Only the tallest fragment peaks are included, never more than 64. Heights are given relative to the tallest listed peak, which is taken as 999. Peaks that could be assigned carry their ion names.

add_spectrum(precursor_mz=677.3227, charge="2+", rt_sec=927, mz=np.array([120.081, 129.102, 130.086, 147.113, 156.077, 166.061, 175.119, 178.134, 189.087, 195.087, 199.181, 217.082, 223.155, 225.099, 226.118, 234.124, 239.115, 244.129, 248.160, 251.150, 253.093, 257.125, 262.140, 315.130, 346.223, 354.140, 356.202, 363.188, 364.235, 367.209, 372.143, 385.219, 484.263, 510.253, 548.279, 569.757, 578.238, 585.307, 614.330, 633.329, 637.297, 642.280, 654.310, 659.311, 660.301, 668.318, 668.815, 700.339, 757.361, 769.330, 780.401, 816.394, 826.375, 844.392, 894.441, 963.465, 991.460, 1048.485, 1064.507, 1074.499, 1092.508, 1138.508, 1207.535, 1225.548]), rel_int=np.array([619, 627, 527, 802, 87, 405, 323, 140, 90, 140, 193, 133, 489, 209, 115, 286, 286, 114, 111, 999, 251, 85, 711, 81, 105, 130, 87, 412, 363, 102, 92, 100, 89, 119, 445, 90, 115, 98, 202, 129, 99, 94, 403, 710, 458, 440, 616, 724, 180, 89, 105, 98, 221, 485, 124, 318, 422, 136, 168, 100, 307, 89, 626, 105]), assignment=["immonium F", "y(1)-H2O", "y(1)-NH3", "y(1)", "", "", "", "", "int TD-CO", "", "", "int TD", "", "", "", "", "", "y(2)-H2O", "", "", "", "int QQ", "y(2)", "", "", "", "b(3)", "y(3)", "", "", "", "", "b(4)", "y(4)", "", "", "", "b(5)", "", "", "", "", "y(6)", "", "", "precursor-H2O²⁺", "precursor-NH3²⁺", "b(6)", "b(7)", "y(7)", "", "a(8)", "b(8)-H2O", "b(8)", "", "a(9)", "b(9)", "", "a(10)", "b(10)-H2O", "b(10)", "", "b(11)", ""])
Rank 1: RAQQTDGSFTDK [99%]
Modified residues: none
Calculated monoisotopic mass: 1352.6321 Da
Share of listed intensity explained: 55%
Backbone bonds with an ion: 9 of 11

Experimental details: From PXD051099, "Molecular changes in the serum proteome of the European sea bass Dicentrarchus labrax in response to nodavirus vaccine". The sample was sourced from Dicentrarchus labrax. Digestion: trypsin. These spectra were measured on Orbitrap Exploris 480.